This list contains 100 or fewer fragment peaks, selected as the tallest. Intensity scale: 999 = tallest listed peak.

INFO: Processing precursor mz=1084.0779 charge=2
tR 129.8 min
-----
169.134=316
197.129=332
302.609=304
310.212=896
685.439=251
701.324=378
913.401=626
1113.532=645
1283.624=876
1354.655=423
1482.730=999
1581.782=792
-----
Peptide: YLPVLVQAGLSLPDESYFR (confidence 90%)
Modified residues: none | Elemental formula: C102H155N23O29 | Calculated mass: 2166.1361 Da | Mass error: +2.4 ppm | Matched intensity: 96% | Backbone bonds with an ion: 7 of 18 | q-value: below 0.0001 | Precursor neutral mass: 2166.141 Da | Residues the ladder does not order: Y1-L5, G9-L10, S11-L12, P13-D14, E15-R19
Ion assignments: 169.134 [int. PV-CO], 197.129 [int. PV], 310.212 [int. LPV], 685.439 [b6], 701.324 [y5], 913.401 [y7], 1113.532 [y9], 1283.624 [y11], 1354.655 [y12], 1482.730 [y13], 1581.782 [y14]

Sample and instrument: Derived from Microbacterium sp. Conditions of this sample: strain: Viu2A. Digestion of the proteins employed trypsin. Data were collected on Q Exactive HF.